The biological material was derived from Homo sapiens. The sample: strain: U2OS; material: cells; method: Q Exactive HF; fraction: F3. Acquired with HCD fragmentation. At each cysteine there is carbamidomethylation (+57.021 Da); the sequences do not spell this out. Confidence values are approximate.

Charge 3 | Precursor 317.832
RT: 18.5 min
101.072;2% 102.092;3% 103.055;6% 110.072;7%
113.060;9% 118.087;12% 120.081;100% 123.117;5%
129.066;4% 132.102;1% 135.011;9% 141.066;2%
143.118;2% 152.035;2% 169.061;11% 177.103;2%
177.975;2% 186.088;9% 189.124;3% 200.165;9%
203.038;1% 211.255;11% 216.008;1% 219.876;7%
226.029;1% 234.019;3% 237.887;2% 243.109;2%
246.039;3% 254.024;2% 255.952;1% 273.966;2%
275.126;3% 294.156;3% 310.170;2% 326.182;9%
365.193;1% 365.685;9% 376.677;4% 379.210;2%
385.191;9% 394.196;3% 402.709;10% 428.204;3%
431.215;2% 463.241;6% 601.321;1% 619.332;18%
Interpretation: FGQGVHHGL
Estimated confidence: high, 99%
Modified residues: none
Share of listed intensity explained: 60%
Bond coverage: 6 of 8
Observed mass: 950.474 Da
Assignments:
m/z 101.07: Imm-Q
m/z 110.07: Imm-H
m/z 120.08: Imm-F
m/z 132.10: y1
m/z 177.10: a2
m/z 186.09: internal GQ
m/z 189.12: y2
m/z 243.11: internal GQG
m/z 275.13: internal HH
m/z 294.16: internal GVH
m/z 310.17: y6²⁺
m/z 326.18: y3
m/z 365.69: y7-NH3²⁺
m/z 394.20: y8-NH3²⁺
m/z 402.71: y8²⁺
m/z 431.22: internal GVHH
m/z 463.24: y4
m/z 619.33: y6